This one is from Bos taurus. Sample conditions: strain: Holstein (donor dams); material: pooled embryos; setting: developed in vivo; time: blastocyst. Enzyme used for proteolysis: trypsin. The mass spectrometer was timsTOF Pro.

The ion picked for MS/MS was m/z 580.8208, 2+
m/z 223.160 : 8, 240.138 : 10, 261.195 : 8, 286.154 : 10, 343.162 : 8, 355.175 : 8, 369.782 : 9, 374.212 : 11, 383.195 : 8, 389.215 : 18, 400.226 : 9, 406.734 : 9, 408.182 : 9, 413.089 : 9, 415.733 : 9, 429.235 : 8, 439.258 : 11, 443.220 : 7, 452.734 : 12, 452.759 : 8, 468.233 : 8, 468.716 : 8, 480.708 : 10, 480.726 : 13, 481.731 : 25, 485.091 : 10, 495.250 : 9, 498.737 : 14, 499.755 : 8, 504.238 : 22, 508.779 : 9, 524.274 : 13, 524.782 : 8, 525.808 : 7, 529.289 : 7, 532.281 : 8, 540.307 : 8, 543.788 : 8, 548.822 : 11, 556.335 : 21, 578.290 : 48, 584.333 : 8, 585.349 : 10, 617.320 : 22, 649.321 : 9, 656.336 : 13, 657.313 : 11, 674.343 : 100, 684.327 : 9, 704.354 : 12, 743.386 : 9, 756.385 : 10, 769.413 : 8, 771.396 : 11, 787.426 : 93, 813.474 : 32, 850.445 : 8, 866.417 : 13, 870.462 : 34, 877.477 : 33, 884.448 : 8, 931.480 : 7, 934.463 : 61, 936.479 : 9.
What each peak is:
343.162 → internal LDN
374.212 → b3
389.215 → y4
504.238 → y5
524.274 → y10^2+
548.822 → precursor-CH4SO^2+
617.320 → y6
656.336 → y7-H2O
657.313 → y7-NH3
674.343 → y7
769.413 → y8-H2O
787.426 → y8
870.462 → y9-CH4SO
934.463 → y9
Sequence: LLM[+15.9949]LGLDNAGK (99%)
Modified residues: oxidation on M3 | Share of listed intensity explained: 43% | Bonds covered: 7 of 10 | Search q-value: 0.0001 | Protein match: ADP-ribosylation factor-like protein 2 (ARL2, Q2TA37) | Position in protein: 19-29